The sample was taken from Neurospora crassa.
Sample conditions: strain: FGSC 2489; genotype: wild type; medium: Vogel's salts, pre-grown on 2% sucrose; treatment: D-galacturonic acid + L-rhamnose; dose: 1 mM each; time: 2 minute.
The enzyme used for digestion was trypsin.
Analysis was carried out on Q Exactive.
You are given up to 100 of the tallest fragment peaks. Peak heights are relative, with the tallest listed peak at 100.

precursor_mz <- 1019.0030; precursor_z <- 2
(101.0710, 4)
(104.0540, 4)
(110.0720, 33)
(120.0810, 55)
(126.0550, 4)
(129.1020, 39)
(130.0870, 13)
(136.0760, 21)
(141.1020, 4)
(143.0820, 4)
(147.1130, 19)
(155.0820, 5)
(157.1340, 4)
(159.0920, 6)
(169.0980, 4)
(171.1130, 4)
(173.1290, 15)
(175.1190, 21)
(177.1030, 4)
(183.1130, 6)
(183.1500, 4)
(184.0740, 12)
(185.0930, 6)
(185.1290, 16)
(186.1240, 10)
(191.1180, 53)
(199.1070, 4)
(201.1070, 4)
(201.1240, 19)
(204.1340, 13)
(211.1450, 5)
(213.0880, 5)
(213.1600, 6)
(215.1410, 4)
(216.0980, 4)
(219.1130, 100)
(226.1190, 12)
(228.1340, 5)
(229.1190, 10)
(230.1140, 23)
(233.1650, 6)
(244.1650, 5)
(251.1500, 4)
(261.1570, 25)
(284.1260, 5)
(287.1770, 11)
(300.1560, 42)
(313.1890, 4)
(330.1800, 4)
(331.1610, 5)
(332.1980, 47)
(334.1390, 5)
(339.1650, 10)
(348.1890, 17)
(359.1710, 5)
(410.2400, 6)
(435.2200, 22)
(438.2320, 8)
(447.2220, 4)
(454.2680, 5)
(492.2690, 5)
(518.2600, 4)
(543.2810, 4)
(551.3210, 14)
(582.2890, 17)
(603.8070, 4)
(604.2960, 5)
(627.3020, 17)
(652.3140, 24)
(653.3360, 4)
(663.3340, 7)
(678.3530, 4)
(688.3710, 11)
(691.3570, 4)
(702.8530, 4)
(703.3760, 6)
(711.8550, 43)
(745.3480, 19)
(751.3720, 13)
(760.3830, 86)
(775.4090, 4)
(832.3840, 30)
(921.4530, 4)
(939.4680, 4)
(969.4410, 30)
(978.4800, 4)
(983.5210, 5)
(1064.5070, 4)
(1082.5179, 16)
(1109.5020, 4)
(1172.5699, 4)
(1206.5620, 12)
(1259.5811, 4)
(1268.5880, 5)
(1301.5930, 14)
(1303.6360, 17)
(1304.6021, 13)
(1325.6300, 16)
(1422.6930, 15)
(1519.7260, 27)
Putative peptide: AFLADPPGSVLHSYFSSGGK 0.99
Monoisotopic mass: 2036.0003 Da; Precursor error: -4.4 ppm; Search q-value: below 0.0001; Organism: Neurospora crassa; Measured neutral mass: 2035.991 Da; Stretches of unproven order: A1-F2, A4-D5, G8-V10
Ions assigned: 110.0720 -> imm(H) | 120.0810 -> imm(F) | 129.1020 -> y(1)-H2O | 130.0870 -> y(1)-NH3 | 136.0760 -> imm(Y) | 147.1130 -> y(1) | 155.0820 -> internal PG | 157.1340 -> internal LA-CO | 185.0930 -> internal DP-CO | 185.1290 -> internal LA | 186.1240 -> y(2)-H2O | 191.1180 -> a(2) | 204.1340 -> y(2) | 213.0880 -> internal DP | 213.1600 -> internal VL | 219.1130 -> b(2) | 251.1500 -> internal LH | 261.1570 -> y(3) | 284.1260 -> internal ADP | 300.1560 -> internal LAD | 330.1800 -> y(4)-H2O | 331.1610 -> y(4)-NH3 | 332.1980 -> b(3) | 339.1650 -> internal PPGS | 348.1890 -> y(4) | 435.2200 -> y(5) | 438.2320 -> internal PPGSV | 447.2220 -> internal FLAD | 454.2680 -> internal PGSVL | 518.2600 -> b(5) | 551.3210 -> internal PPGSVL | 582.2890 -> y(6) | 663.3340 -> y(13) 2+ | 702.8530 -> y(14)-H2O 2+ | 711.8550 -> y(14) 2+ | 745.3480 -> y(7) | 751.3720 -> b(8)-H2O | 760.3830 -> y(15) 2+ | 832.3840 -> y(8) | 969.4410 -> y(9) | 1064.5070 -> y(10)-H2O | 1082.5179 -> y(10) | 1325.6300 -> y(13) | 1422.6930 -> y(14)